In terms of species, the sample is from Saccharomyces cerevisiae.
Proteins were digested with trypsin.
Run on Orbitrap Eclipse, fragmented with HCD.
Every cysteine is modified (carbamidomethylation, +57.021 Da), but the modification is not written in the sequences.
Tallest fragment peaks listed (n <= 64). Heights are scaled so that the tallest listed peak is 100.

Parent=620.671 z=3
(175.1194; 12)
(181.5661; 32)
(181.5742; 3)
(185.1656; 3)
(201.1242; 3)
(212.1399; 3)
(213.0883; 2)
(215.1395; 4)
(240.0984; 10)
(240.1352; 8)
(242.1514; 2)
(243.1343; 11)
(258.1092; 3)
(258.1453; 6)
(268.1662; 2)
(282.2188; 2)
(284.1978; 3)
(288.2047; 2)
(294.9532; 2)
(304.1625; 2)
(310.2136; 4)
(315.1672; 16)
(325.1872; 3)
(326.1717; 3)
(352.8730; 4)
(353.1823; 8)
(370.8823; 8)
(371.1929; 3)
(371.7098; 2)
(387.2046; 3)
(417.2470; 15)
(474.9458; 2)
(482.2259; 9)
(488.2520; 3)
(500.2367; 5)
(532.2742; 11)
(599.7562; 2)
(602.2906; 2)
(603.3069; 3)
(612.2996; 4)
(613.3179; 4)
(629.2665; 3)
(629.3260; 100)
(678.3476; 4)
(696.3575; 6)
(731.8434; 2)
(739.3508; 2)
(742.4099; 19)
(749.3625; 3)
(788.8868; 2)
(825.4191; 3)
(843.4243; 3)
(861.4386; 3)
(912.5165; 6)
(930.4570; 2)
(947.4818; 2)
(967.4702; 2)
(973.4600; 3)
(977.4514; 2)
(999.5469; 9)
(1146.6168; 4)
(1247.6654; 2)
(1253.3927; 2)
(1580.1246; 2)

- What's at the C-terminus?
  That is arginine (R).

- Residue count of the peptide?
  It contains 15 residues.

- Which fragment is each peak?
  175.12 = y1; 213.09 = internal PD; 215.14 = internal IT; 240.10 = b2-H2O; 240.14 = internal SK[Acetyl]-H2O; 242.15 = internal QL; 243.13 = internal LE; 258.11 = b2; 258.15 = internal SK[Acetyl]; 284.20 = internal K[Acetyl]L; 304.16 = y2; 315.17 = y5^2; 326.17 = internal LPD; 353.18 = b3-H2O; 371.19 = b3; 371.71 = y6^2; 417.25 = y3; 482.23 = b4-H2O; 500.24 = b4; 532.27 = y4; 612.30 = y5-NH3; 613.32 = b5; 629.33 = y5; 696.36 = b6-H2O; 742.41 = y6; 861.44 = b7; 912.52 = y7; 930.46 = b8-H2O; 999.55 = y8; 1146.62 = y9; 1247.67 = y10

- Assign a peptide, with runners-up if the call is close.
  EQLEITFSK[Acetyl]LPDLER - probable

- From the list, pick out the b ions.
  b2, b3, b4, b5 and b7.

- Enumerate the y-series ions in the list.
  y1, y2, y3, y4, y5, y6, y7, y8, y9 and y10.

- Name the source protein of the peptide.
  DNA mismatch repair protein MSH6 (MSH6, Q03834), residues 687 to 701.